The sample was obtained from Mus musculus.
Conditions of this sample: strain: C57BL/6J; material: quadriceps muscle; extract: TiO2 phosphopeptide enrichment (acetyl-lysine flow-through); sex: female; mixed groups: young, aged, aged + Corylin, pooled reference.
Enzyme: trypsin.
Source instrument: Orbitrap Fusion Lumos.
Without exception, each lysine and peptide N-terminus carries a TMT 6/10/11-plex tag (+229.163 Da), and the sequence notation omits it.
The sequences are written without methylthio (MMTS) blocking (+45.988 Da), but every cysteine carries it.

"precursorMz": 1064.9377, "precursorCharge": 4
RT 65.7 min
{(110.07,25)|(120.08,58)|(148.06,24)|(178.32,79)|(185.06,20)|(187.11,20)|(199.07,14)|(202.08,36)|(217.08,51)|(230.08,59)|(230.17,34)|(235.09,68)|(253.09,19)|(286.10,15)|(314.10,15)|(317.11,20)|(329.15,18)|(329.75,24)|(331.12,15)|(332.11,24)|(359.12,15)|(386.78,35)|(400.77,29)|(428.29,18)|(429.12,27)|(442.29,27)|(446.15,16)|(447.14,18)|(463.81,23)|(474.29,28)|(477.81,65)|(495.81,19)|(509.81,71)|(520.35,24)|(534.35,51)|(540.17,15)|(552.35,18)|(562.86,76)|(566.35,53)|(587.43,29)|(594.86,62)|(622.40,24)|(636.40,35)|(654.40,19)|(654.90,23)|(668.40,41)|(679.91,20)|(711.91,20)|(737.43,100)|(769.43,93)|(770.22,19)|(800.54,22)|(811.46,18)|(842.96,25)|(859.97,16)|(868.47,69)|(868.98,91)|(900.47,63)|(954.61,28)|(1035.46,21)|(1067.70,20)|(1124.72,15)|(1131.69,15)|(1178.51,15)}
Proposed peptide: KVNM(+15.99)ALGFSDFDLS(+79.97)EGDDDDHDGDDAENDVDNSE
How sure: 0.85
Theoretical neutral mass: 4255.7215 Da
Share of listed intensity explained: 46%
Bond coverage: 13 of 33
Organism: Mus musculus
Precursor neutral mass: 4255.722 Da
Residues the ladder does not order: V2-N3, L13-N32
Peak identities:
110.07 → H immonium
120.08 → F immonium
148.06 → y1+
217.08 → y2-H2O+
230.17 → cleaved tag
235.09 → y2+
317.11 → internal DNS
329.15 → internal NDV
331.12 → y3-H2O+
332.11 → y3-NH3+
359.12 → internal END
400.77 → b3++
446.15 → y4-H2O+
447.14 → y4-NH3+
474.29 → b4++
509.81 → b5++
566.35 → b6++
587.43 → b1+
594.86 → b7++
668.40 → b8++
711.91 → b9++
769.43 → b10++
800.54 → b3+
842.96 → b11++
900.47 → b12++
954.61 → b5-CH4SO+
1067.70 → b6-CH4SO+
1124.72 → b7-CH4SO+
1131.69 → b6+